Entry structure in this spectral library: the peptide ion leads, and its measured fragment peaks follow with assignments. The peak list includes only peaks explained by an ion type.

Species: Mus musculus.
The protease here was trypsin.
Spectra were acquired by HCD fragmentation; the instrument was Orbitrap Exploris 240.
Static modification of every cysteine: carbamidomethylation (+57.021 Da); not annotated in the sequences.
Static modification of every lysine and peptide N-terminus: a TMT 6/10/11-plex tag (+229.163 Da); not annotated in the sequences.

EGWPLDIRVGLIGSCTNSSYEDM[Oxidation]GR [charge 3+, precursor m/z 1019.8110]
112.085(62) (R-NH3 immonium)
136.074(90) (Y immonium)
158.090(87) (y1-NH3)
175.116(158) (y1)
215.111(41) (y2-NH3)
230.167(288) (cleaved tag)
232.137(133) (y2)
315.173(624) (y3-CH4SO)
326.166(113) (internal-PLD)
331.213(97) (a1)
359.207(260) (b1)
379.170(112) (y3)
416.228(260) (b2)
430.198(98) (y4-CH4SO)
574.309(502) (a3)
602.304(616) (b3)
722.297(46) (y6-CH4SO)
733.410(61) (b11++)
789.950(63) (b12++)
812.434(113) (b5)
861.975(46) (b14++)
896.360(67) (y8-CH4SO)
927.461(999) (b6)
998.475(385) (parent-CH4SO+++)
1010.401(56) (y9-CH4SO)
1033.982(955) (y19-CH4SO++)
1040.545(69) (b7)
1065.981(60) (y19++)
1111.451(46) (y10-CH4SO)
1136.563(53) (b19++)
1179.618(71) (b8-NH3)
1271.476(43) (y11-CH4SO)
1335.703(53) (b10-NH3)
1340.119(66) (b22++)
1358.504(48) (y12-CH4SO)
1415.526(156) (y13-CH4SO)
1528.616(65) (y14-CH4SO)
1698.712(47) (y16-CH4SO)
1797.781(42) (y17-CH4SO)
Estimated probability: 99%

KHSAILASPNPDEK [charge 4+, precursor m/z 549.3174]
110.070(71) (H immonium)
167.079(76) (internal-SP-H2O)
185.089(87) (internal-SP)
212.100(223) (internal-PN)
213.084(65) (internal-PD)
230.167(154) (cleaved tag)
359.197(155) (y4++)
376.269(279) (y1)
406.257(134) (b3++)
441.775(713) (b4++)
487.301(200) (y2-H2O)
498.316(999) (b5++)
505.311(462) (y2)
554.859(478) (b6++)
590.376(617) (b7++)
602.328(101) (y3-H2O)
620.335(493) (y3)
624.883(495) (b8-H2O++)
633.891(170) (b8++)
717.386(618) (y4)
811.504(81) (b3)
Estimated probability: 99%

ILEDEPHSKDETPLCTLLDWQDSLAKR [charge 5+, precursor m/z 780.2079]
110.070(159) (H immonium)
133.041(87) (C(cam) immonium)
159.089(147) (W immonium)
175.116(185) (y1)
230.166(260) (cleaved tag)
235.115(121) (internal-PH)
315.254(86) (a1)
343.249(163) (b1)
402.262(466) (y5++)
456.331(147) (b2)
523.802(96) (y7++)
532.276(91) (b7++)
541.623(340) (b10+++)
584.637(197) (b11+++)
584.970(251) (b11+++ 13C)
585.371(219) (b3)
612.315(331) (y13+++)
616.841(961) (y8++)
618.316(288) (b12+++)
650.668(141) (b13+++)
674.353(605) (y9++)
688.362(182) (b14+++)
700.395(948) (b4)
730.894(736) (y10++)
787.435(330) (y11++)
801.442(220) (a5)
803.516(200) (y5)
811.930(164) (b10++)
829.436(999) (b5)
837.958(301) (y12++)
838.460(376) (y12++ 13C)
876.448(169) (b11++)
909.465(110) (y13-NH3++)
917.970(522) (y13++)
918.543(131) (y6)
926.487(90) (b6)
926.972(171) (b12++)
927.476(260) (b12++ 13C)
974.511(102) (y14++)
975.016(163) (y14++ 13C)
1023.037(142) (y15++)
1023.538(238) (y22+++)
1032.039(89) (b14++)
1032.541(131) (b14++ 13C)
1046.598(115) (y7)
1232.673(131) (y8)
1347.699(143) (y9)
Estimated probability: 99%

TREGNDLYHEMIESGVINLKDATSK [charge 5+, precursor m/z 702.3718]
110.070(755) (H immonium)
136.074(161) (Y immonium)
230.167(214) (cleaved tag)
267.105(36) (internal-HE)
376.270(91) (y1)
439.218(315) (b9+++)
451.724(282) (b6++)
463.301(125) (y2)
482.232(850) (b10+++)
508.265(235) (b7++)
525.911(250) (b11+++)
554.334(154) (y6++)
563.605(46) (b12+++)
563.940(68) (b12+++ 13C)
564.347(142) (y3)
585.383(44) (internal-NLK)
589.795(999) (b8++)
606.619(64) (b13+++)
610.875(111) (y7++)
635.383(394) (y4)
654.636(36) (b15+++)
658.323(420) (b9++)
659.383(42) (y8-NH3++)
667.896(274) (y8++)
673.377(48) (b4)
700.408(77) (internal-NLKD)
714.332(37) (b10-NH3++)
722.843(503) (b10++)
724.436(241) (y9++)
750.407(246) (y5)
773.969(54) (y10++)
788.362(194) (b11++)
802.479(118) (y11++)
844.903(69) (b12++)
845.995(220) (y12++)
901.509(44) (y13-H2O++)
902.011(80) (y13-NH3++)
902.438(105) (b6)
909.422(39) (b13++)
909.924(49) (b13++ 13C)
910.514(175) (y13++)
967.056(54) (y14++)
967.557(70) (y14++ 13C)
972.443(56) (b15-H2O++)
981.450(67) (b15++)
1015.520(66) (b7)
1107.660(43) (y6)
1150.587(65) (a8)
1178.577(164) (b8)
Estimated probability: 99%

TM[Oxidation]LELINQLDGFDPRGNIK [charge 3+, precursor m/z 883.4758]
120.079(45) (F immonium)
230.166(150) (cleaved tag)
243.105(14) (internal-NQ)
254.157(18) (internal-PR)
303.218(20) (a1)
331.213(45) (b1)
376.270(131) (y1)
414.249(17) (b2-CH4SO)
448.773(58) (y6-NH3++)
457.286(999) (y6++)
478.245(18) (b2)
489.353(41) (y2)
527.331(29) (b3-CH4SO)
591.327(13) (b3)
616.841(62) (y9++)
656.371(112) (b4-CH4SO)
660.414(69) (y4)
720.368(59) (b4)
769.452(108) (b5-CH4SO)
799.487(23) (y5-NH3)
833.450(39) (b5)
851.944(13) (y13++)
862.139(59) (parent-CH4SO+++)
896.537(41) (y6-NH3)
913.563(201) (y6)
946.532(26) (b6)
996.579(24) (b7-CH4SO)
1060.573(14) (b7)
1124.633(23) (b8-CH4SO)
1352.740(34) (b10-CH4SO)
1671.850(37) (b13-CH4SO)
Estimated probability: 99%

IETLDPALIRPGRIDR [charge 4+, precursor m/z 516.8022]
112.085(90) (R-NH3 immonium)
141.100(290) (internal-PA-CO)
158.090(61) (y1-NH3)
169.095(274) (internal-PA)
175.116(862) (y1)
230.166(377) (cleaved tag)
273.115(59) (y2-NH3)
282.177(121) (internal-PAL)
315.254(153) (a1)
343.249(261) (b1)
357.200(67) (y6++)
421.920(999) (y11+++)
444.296(61) (a2)
472.290(614) (b2)
483.279(140) (y8-NH3++)
539.286(57) (internal-PGRID)
539.327(98) (y9-H2O++)
539.819(285) (y9-NH3++)
545.345(86) (a3)
551.357(62) (internal-PALIR)
573.336(810) (b3)
574.845(221) (y10-H2O++)
575.339(559) (y10-NH3++)
583.850(67) (y10++)
623.371(461) (y11-H2O++)
623.867(559) (y11-NH3++)
632.376(58) (y11++)
658.423(72) (a4)
686.415(149) (b4)
695.381(86) (y6-H2O)
696.365(166) (y6-NH3)
801.442(830) (b5)
Estimated probability: 99%